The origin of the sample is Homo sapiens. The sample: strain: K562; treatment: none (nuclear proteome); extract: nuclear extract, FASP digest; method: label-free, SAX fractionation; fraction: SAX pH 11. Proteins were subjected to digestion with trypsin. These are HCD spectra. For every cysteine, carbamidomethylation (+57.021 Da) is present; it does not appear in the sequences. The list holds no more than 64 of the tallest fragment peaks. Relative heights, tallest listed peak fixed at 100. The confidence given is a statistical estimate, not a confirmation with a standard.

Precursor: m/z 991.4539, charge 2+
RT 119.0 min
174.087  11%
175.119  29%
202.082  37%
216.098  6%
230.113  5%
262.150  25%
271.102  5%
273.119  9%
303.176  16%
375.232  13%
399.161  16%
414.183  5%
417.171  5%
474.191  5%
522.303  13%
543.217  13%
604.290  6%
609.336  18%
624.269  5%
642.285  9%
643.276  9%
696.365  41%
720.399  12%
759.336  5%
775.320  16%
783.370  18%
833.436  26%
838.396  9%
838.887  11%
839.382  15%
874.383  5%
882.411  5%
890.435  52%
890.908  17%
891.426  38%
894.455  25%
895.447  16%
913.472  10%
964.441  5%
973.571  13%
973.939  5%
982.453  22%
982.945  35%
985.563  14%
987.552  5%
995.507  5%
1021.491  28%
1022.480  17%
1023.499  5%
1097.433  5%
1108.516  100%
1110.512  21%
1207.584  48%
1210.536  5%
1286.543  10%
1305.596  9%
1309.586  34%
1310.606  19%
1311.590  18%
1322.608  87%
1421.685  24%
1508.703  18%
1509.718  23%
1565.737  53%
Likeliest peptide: NSSQGSVDVSMGHSSFISR
Confidence: very high
Modified residues: none | Formula: C80H128N26O31S | Precursor error: -1.4 ppm | Source protein: Forkhead box protein K2 (FOXK2, Q01167) | Species: Homo sapiens | Observed mass: 1980.893 Da
Labelled peaks: y1 at 175.119, y2 at 262.150, y3 at 375.232, y4 at 522.303, y5 at 609.336, y6 at 696.365, y7 at 833.436, y8 at 890.435, y9 at 1021.491, y10 at 1108.516, y11 at 1207.584, y11²⁺ at 604.290, y12 at 1322.608, y13 at 1421.685, y14 at 1508.703, y15 at 1565.737, y15²⁺ at 783.370, y17²⁺ at 890.908, b2 at 202.082, b4 at 417.171, b5 at 474.191, b8 at 775.320, b9 at 874.383, b13 at 1286.543, y12-NH3 at 1305.596, y16-H2O²⁺ at 838.396, y16-NH3²⁺ at 838.887, y17-NH3²⁺ at 882.411, b3-H2O at 271.102, b4-H2O at 399.161, b6-H2O at 543.217, b7-H2O at 642.285, b7-NH3 at 643.276, a2 at 174.087, p-H2O²⁺ at 982.453, p-NH3²⁺ at 982.945, internal SQ at 216.098, internal SQG at 273.119, y16-NH3²⁺+i at 839.382, y14+i at 1509.718